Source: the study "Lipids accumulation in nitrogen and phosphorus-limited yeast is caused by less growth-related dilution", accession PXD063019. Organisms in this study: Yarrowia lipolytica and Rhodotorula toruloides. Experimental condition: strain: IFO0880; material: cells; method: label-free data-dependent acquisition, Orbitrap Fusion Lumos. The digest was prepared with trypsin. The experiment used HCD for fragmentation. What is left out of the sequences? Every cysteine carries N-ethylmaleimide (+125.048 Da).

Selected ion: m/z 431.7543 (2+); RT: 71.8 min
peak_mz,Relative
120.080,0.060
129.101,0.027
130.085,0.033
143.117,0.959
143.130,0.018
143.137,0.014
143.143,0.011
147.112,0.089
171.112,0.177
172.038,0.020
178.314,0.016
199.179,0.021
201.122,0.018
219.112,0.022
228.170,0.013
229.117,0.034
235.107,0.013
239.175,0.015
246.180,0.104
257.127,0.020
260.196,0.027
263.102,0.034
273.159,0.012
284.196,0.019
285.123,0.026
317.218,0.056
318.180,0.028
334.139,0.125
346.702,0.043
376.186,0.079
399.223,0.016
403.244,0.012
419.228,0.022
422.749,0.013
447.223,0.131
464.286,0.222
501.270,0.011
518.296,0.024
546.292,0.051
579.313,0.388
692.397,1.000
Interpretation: GLLDFAVK
ID confidence: almost certain
Mods: none
Neutral mass: 861.494 Da
Residues the ladder does not order: none
Matched peaks: 147.112: y1, 246.180: y2, 317.218: y3, 464.286: y4, 579.313: y5, 692.397: y6, 346.702: y6++, 403.244: y7++, 171.112: b2, 284.196: b3, 399.223: b4, 546.292: b5, 129.101: y1-H2O, 130.085: y1-NH3, 228.170: y2-H2O, 143.117: a2, 518.296: a5, 422.749: prec-H2O++, 201.122: internal LD-CO, 219.112: internal FA, 229.117: internal LD, 235.107: internal DF-CO, 263.102: internal DF, 318.180: internal FAV, 334.139: internal DFA, 376.186: internal LDF, 447.223: internal LDFA, 120.080: F immonium